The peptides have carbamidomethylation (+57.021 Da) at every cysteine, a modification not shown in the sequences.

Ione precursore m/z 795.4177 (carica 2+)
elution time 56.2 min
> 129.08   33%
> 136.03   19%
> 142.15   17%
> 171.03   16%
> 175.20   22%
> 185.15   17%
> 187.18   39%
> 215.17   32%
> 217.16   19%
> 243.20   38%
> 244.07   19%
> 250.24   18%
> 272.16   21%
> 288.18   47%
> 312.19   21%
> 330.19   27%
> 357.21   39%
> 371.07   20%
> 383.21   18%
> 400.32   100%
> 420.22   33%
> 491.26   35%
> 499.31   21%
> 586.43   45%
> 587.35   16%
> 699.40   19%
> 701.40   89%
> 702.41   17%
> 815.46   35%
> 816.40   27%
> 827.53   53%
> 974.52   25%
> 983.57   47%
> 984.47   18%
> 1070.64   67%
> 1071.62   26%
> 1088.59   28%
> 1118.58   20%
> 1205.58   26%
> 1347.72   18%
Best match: IENYSGVQLSVPQR
Conf.: 0.99
Molecular formula: C69H112N20O23
Backbone bonds with an ion: 10 of 13
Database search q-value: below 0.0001
Source protein: Bifunctional enzyme riboflavin biosynthesis protein ribD: diaminohydroxyphosphoribosylaminopyrimidine deaminase + 5-amino-6-(5-phosphoribosylamino)uracil reductase (MSMEI_2718, I7G7F4)
Protein positions: 92-105
Protein's organism: Mycolicibacterium smegmatis
Marked peaks: 175.20 (y1), 400.32 (y3), 499.31 (y4), 586.43 (y5), 699.40 (y6), 827.53 (y7), 983.57 (y9), 1070.64 (y10), 1347.72 (y12), 243.20 (b2), 357.21 (b3), 383.21 (y3-NH3), 215.17 (a2), 136.03 (immonium Y), 587.35 (y5+i), 984.47 (y9+i), 1071.62 (y10+i)

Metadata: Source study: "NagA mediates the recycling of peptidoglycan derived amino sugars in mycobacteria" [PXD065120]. Sample origin: Mycolicibacterium smegmatis. Whole-cell proteomics of Mycobacterium smegmatis wild type and a nagA deletion mutant grown in 7H9 medium to mid-exponential phase. The study asks how loss of the GlcNAc-6-P deacetylase NagA changes cell wall related protein abundance. Sample details: material: whole cells; medium: Middlebrook 7H9; time: mid-exponential phase (OD600 0.8); genotype: wild type. Digestion was done with trypsin. Instrument = Orbitrap Fusion. Low-resolution MS/MS; allow 0.5 m/z on fragment masses.